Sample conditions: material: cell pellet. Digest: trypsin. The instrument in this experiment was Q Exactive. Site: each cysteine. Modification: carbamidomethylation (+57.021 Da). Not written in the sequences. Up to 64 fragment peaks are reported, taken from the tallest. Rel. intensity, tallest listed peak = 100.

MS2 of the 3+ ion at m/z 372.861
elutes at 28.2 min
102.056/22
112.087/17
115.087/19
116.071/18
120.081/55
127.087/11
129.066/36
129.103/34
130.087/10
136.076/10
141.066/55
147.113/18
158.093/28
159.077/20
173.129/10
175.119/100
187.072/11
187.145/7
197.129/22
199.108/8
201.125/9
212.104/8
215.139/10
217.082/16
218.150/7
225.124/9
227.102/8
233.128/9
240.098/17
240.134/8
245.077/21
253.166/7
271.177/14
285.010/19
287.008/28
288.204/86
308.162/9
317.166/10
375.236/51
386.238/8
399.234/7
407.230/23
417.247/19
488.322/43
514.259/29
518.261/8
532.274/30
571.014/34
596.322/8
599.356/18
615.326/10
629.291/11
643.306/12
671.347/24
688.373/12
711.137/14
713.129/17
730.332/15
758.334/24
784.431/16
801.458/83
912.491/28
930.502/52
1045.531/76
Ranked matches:
- ADEIRDELR - 99%
Elemental formula: C45H77N15O18
Intensity explained: 48%
Source protein: Cysteine--tRNA ligase (cysS, A0A0B7GS82)
Protein positions: 460-468
Annotation:
102.056/22 = E immonium
112.087/17 = R-NH3 immonium
115.087/19 = unknown
116.071/18 = unknown
120.081/55 = unknown
127.087/11 = unknown
129.066/36 = unknown
129.103/34 = unknown
130.087/10 = unknown
136.076/10 = unknown
141.066/55 = unknown
147.113/18 = unknown
158.093/28 = y1-NH3
159.077/20 = a2
173.129/10 = unknown
175.119/100 = y1
187.072/11 = b2
187.145/7 = unknown
197.129/22 = unknown
199.108/8 = unknown
201.125/9 = unknown
212.104/8 = unknown
215.139/10 = unknown
217.082/16 = DE-CO internal
218.150/7 = unknown
225.124/9 = unknown
227.102/8 = unknown
233.128/9 = unknown
240.098/17 = unknown
240.134/8 = unknown
245.077/21 = DE internal
253.166/7 = unknown
271.177/14 = y2-NH3
285.010/19 = unknown
287.008/28 = unknown
288.204/86 = y2
308.162/9 = unknown
317.166/10 = unknown
375.236/51 = unknown
386.238/8 = unknown
399.234/7 = y3-H2O
407.230/23 = unknown
417.247/19 = y3
488.322/43 = unknown
514.259/29 = y4-H2O
518.261/8 = unknown
532.274/30 = y4
571.014/34 = unknown
596.322/8 = unknown
599.356/18 = unknown
615.326/10 = unknown
629.291/11 = unknown
643.306/12 = unknown
671.347/24 = y5-NH3
688.373/12 = y5
711.137/14 = unknown
713.129/17 = unknown
730.332/15 = unknown
758.334/24 = unknown
784.431/16 = y6-NH3
801.458/83 = y6
912.491/28 = y7-H2O
930.502/52 = y7
1045.531/76 = y8